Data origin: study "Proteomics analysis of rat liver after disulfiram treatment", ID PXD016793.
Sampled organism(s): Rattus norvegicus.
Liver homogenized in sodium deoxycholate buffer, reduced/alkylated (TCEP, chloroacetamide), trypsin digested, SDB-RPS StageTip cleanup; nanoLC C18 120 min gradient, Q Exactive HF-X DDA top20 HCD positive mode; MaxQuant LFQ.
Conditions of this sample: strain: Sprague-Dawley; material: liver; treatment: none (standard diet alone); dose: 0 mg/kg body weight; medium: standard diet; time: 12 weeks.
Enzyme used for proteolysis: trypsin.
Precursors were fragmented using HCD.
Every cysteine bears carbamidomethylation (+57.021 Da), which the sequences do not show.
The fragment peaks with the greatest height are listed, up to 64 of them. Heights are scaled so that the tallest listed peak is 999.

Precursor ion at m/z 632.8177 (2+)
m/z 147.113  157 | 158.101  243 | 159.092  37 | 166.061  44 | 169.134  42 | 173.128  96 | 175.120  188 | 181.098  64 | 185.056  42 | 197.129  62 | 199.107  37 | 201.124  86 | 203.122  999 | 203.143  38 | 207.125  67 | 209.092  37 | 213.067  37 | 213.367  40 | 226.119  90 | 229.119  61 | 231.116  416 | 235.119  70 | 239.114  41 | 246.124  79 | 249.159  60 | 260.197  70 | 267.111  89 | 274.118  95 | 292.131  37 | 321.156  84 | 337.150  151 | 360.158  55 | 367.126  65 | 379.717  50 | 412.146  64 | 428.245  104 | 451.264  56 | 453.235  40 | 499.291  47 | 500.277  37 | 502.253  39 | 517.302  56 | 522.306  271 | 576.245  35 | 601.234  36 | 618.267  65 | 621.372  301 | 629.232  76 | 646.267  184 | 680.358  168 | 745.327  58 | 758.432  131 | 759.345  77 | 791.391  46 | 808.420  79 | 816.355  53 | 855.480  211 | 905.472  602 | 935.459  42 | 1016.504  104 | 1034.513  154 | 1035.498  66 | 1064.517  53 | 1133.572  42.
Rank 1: MVEPQYQELK
ID confidence: 99%
PTMs: none
Molecular formula: C56H89N13O18S
Calculated monoisotopic mass: 1263.6169 Da
Mass error: +3.1 ppm
Explained intensity: 47%
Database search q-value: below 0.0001
Residues whose order the peaks leave open: Q7-E8
Peak annotations:
147.113 → y1
260.197 → y2
517.302 → y4
680.358 → y5
808.420 → y6
905.472 → y7
453.235 → y7++
1034.513 → y8
1133.572 → y9
231.116 → b2
360.158 → b3
499.291 → y4-H2O
500.277 → y4-NH3
791.391 → y6-NH3
1016.504 → y8-H2O
203.122 → a2
201.124 → internal-VE-CO
226.119 → internal-PQ
229.119 → internal-VE
292.131 → internal-QY